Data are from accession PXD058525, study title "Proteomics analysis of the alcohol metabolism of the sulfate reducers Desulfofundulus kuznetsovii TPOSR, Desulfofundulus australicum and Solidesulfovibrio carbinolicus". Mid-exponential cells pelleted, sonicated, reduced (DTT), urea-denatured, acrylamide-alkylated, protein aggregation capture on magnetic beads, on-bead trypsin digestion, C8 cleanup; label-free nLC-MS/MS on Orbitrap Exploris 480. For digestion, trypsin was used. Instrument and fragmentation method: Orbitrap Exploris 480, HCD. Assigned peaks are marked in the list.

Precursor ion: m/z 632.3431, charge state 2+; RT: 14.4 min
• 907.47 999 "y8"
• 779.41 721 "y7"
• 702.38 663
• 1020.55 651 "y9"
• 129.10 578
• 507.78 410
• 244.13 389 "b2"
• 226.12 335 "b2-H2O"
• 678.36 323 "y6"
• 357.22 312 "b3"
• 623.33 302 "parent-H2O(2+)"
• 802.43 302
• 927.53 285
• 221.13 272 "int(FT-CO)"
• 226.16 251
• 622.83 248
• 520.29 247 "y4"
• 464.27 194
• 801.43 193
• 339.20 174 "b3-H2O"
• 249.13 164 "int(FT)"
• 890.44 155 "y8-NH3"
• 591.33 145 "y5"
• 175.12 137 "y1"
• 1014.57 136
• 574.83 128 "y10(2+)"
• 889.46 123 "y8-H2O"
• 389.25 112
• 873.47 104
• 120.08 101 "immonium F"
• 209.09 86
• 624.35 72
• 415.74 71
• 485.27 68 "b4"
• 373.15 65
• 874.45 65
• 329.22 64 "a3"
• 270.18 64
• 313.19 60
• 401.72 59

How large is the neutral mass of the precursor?
1262.672 Da, calculated as (m/z − 1.00728) × 2.

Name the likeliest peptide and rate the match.
DKIQTSAPFTR
How sure: 0.99

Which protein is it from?
Periplasmic chaperone PpiD (C3Y92_03140, A0A4P6HMG5, Solidesulfovibrio carbinolicus), residues 531 to 541.

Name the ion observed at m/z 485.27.
The peak at m/z 485.27 comes from b4, that is, the first 4 residues (DKIQ), charge 1+.